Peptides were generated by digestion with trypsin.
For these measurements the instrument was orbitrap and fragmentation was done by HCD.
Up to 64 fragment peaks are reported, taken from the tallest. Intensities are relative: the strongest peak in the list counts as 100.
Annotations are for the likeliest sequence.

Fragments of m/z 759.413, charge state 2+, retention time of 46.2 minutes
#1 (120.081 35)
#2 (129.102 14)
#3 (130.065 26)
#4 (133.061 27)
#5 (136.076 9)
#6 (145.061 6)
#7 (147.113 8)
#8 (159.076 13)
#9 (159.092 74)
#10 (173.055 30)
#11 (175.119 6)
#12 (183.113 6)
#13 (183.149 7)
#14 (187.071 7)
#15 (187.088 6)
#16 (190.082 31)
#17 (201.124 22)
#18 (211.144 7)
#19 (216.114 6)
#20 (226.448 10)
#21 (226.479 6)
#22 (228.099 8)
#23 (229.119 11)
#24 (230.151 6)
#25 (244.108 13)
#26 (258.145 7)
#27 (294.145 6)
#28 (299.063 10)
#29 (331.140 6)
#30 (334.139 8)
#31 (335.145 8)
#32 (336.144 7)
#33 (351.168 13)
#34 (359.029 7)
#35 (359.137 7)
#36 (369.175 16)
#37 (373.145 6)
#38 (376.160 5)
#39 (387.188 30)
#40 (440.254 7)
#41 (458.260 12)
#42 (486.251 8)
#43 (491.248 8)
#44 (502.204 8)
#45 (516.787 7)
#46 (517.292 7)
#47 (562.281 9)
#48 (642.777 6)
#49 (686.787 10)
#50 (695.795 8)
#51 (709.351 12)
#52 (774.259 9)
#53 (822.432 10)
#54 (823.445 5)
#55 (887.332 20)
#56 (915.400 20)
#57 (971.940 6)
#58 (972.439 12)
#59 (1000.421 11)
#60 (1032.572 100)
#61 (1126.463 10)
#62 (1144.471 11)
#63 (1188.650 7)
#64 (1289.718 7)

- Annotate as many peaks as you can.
  147.11 = y1 +K; 491.25 = y5; 562.28 = y6 +A; 709.35 = y7 +F; 822.43 = y8 +L; 1032.57 = y10 +PI; 516.79 = y10(2+); 1188.65 = y12 +GV; 1289.72 = y13 +T; 229.12 = b2 +EV; 387.19 = b4 +TG; 486.25 = b5 +V; 129.10 = y1-H2O; 258.15 = y2-H2O; 369.18 = b4-H2O; 201.12 = a2; 458.26 = a5; 120.08 = F immonium; 517.29 = y10(2+)+i

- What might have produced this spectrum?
  EVTGVPILFASAGEK [firm]

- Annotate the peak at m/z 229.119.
  The m/z 229.119 peak is b2, meaning the first 2 residues (EV), charge 1+.

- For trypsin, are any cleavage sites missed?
  Zero missed sites.

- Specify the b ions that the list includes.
  b2, b4 and b5.

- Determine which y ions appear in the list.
  y1, y5, y6, y7, y8, y10, y12 and y13.